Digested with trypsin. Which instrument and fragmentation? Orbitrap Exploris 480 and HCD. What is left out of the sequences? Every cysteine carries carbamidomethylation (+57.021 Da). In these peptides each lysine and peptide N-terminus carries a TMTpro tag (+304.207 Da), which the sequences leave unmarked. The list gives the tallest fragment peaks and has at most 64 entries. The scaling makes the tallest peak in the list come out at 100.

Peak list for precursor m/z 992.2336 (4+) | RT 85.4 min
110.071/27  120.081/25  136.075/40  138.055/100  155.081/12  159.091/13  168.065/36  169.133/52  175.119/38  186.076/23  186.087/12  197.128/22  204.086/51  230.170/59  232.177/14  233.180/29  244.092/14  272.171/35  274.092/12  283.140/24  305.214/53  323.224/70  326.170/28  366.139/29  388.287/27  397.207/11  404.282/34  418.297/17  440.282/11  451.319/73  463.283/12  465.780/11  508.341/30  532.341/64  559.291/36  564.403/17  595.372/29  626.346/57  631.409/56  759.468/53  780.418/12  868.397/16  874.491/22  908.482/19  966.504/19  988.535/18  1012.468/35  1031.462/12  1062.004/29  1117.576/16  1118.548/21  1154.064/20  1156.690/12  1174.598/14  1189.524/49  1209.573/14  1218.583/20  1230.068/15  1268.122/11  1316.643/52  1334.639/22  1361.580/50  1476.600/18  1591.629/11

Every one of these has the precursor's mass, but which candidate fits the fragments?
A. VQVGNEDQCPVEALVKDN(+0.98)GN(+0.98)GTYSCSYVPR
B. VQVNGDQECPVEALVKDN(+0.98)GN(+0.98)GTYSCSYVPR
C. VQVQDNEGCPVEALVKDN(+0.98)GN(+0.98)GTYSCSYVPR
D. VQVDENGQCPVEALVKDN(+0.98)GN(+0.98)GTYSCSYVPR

The answer is C, VQVQDNEGCPVEALVKDN(+0.98)GN(+0.98)GTYSCSYVPR.

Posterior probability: 99%
Fragment annotation:
175.119,y1
272.171,y2
868.397,y7
1031.462,y8
1189.524,y10
1361.580,y12
1476.600,y13
1591.629,y14
1012.468,y15++
1062.004,y16++
1118.548,y17++
1154.064,y18++
1218.583,y19++
1268.122,y20++
1316.643,y21++
404.282,b1
532.341,b2
631.409,b3
759.468,b4
874.491,b5
988.535,b6
1117.576,b7
1174.598,b8
1334.639,b9
1209.573,y19-H2O++
169.133,internal PV-CO
197.128,internal PV
244.092,internal QD
326.170,internal PVE
397.207,internal PVEA
136.075,imm(Y)
305.214,tag ion